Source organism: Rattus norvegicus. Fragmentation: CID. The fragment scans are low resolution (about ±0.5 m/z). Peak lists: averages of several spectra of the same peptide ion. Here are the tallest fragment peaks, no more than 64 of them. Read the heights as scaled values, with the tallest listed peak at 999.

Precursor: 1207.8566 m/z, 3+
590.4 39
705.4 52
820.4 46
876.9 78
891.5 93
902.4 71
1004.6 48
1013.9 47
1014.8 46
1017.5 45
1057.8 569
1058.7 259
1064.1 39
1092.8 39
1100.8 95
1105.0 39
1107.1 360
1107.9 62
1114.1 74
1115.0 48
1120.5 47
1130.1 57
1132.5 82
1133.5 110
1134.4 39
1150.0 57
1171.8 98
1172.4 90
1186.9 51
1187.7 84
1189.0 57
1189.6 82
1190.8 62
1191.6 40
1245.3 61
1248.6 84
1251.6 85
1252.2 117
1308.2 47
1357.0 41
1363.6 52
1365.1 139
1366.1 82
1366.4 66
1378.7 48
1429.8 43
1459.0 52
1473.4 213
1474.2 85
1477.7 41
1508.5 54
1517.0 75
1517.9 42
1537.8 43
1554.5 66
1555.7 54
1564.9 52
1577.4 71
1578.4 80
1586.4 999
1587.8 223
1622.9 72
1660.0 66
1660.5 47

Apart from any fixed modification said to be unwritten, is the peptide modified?
Yes, the peptide has carbamidomethylation on C11, carbamidomethylation on C15 and carbamidomethylation on C29.

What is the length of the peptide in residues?
It contains 31 residues.

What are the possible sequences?
SSEFPESENIC[Carbamidomethyl]DISC[Carbamidomethyl]DKFLDDELADDIVC[Carbamidomethyl]AK (very high)

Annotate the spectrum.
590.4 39 y5
705.4 52 y6
820.4 46 y7
876.9 78 n/a
891.5 93 y8
902.4 71 n/a
1004.6 48 y9
1013.9 47 y17 2+
1014.8 46 n/a
1017.5 45 n/a
1057.8 569 y18 2+
1058.7 259 n/a
1064.1 39 n/a
1092.8 39 n/a
1100.8 95 n/a
1105.0 39 n/a
1107.1 360 y28 3+
1107.9 62 n/a
1114.1 74 y19 2+
1115.0 48 n/a
1120.5 47 b10
1130.1 57 b19 2+
1132.5 82 n/a
1133.5 110 y10
1134.4 39 y10 iso1
1150.0 57 n/a
1171.8 98 y20 2+
1172.4 90 n/a
1186.9 51 n/a
1187.7 84 b20 2+
1189.0 57 n/a
1189.6 82 n/a
1190.8 62 n/a
1191.6 40 n/a
1245.3 61 b21 2+
1248.6 84 y11
1251.6 85 y21 2+
1252.2 117 n/a
1308.2 47 y22 2+
1357.0 41 n/a
1363.6 52 y12
1365.1 139 y23 2+
1366.1 82 n/a
1366.4 66 n/a
1378.7 48 n/a
1429.8 43 y24 2+
1459.0 52 n/a
1473.4 213 y25 2+
1474.2 85 n/a
1477.7 41 n/a
1508.5 54 b13
1517.0 75 n/a
1517.9 42 n/a
1537.8 43 y26 2+
1554.5 66 n/a
1555.7 54 n/a
1564.9 52 n/a
1577.4 71 n/a
1578.4 80 n/a
1586.4 999 y27 2+
1587.8 223 n/a
1622.9 72 b28 2+
1660.0 66 y28 2+
1660.5 47 n/a

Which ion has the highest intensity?
The peak at m/z 1586.4 is assigned to y27 2+, which represents the last 27 residues (PESENICDISCDKFLDDELADDIVCAK), charge 2+.